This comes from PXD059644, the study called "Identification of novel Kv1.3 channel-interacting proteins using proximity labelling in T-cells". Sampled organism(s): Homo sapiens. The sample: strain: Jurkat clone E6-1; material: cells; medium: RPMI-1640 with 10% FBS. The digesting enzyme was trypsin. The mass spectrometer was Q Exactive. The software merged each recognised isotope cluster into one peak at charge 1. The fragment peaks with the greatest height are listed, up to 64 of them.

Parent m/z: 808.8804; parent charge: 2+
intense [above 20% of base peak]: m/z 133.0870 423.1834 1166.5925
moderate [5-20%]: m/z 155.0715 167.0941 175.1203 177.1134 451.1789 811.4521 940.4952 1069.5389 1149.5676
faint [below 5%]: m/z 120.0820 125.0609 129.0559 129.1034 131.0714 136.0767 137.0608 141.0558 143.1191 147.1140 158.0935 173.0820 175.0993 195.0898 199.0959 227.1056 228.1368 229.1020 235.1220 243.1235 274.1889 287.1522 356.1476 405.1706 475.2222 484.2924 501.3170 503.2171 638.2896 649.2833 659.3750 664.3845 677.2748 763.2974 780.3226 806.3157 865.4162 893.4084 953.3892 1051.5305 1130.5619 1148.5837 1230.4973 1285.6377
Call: C[Pyro-carbamidomethyl]LGHPEEFYNLVR [fair]
Matched peaks: {"120.0820": "imm. F", "136.0767": "imm. Y", "158.0935": "y1-NH3+", "167.0941": "internal GH-CO", "175.1203": "y1+", "195.0898": "internal GH", "227.1056": "internal PE", "228.1368": "internal NL", "229.1020": "a2+", "235.1220": "internal HP", "274.1889": "y2+", "356.1476": "internal PEE", "423.1834": "a4+", "451.1789": "b4+", "484.2924": "y4-NH3+", "501.3170": "y4+", "503.2171": "internal PEEF", "649.2833": "a6+", "664.3845": "y5+", "677.2748": "b6+", "780.3226": "internal PEEFYN", "806.3157": "b7+", "811.4521": "y6+", "940.4952": "y7+", "953.3892": "b8+", "1051.5305": "y8-H2O+", "1069.5389": "y8+", "1148.5837": "y9-H2O+", "1149.5676": "y9-NH3+", "1166.5925": "y9+", "1230.4973": "b10+", "1285.6377": "y10-H2O+"}